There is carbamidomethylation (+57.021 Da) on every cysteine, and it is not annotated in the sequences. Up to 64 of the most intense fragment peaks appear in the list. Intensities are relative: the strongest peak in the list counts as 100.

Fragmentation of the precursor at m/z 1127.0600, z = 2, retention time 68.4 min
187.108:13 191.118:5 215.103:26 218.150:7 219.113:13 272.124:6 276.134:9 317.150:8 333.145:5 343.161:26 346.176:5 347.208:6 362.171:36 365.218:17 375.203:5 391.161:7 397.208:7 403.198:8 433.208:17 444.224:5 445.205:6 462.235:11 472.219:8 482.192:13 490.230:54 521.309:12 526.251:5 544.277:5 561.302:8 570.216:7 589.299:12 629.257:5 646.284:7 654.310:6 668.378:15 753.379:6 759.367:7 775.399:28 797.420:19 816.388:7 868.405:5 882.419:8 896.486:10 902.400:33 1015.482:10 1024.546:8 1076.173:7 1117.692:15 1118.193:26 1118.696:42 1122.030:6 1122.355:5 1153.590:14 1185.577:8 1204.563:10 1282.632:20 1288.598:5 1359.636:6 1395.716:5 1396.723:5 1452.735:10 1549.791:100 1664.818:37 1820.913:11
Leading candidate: DVFAGVDPGLEEQVEFGVFAK
Confidence in the match: very high, 99%
Modified residues: none | Molecular formula: C104H153N23O33 | Monoisotopic mass: 2252.1001 Da | Error: +2.4 ppm | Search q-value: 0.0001 | Species: Synechocystis sp.
Annotation: y2 = 218.150, y3 = 365.218, y5 = 521.309, y6 = 668.378, y7 = 797.420, y8 = 896.486, y9 = 1024.546, y10 = 1153.590, y11 = 1282.632, y12 = 1395.716, y13 = 1452.735, y14 = 1549.791, y14 2+ = 775.399, y15 = 1664.818, y17 = 1820.913, b2 = 215.103, b3 = 362.171, b4 = 433.208, b5 = 490.230, b6 = 589.299, y3-H2O = 347.208, b5-H2O = 472.219, a2 = 187.108, a5 = 462.235, a6 = 561.302, FA-CO internal = 191.118, FA internal = 219.113, GVD internal = 272.124, FAG internal = 276.134, AGVD internal = 343.161, VFAG internal = 375.203, PGLE internal = 397.208, PGLEE internal = 526.251, PGLEEQ internal = 654.310, y12 isotope = 1396.723
Apparently also in the isolation window: NPAEYALGPYQPITTELYACILPQGDGDWK, 3+, precursor 1127.54. Ions: b6 = 646.284, b7 = 759.367, b8 = 816.388, y8 = 902.400, y9 = 1015.482, b11 = 1204.563, y11 = 1288.598, y12 = 1359.636

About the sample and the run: Taxonomy: Synechocystis sp. PCC 6803 substr. GT-I. Digestion enzyme: trypsin. Fragmentation: HCD; instrument: Q Exactive HF.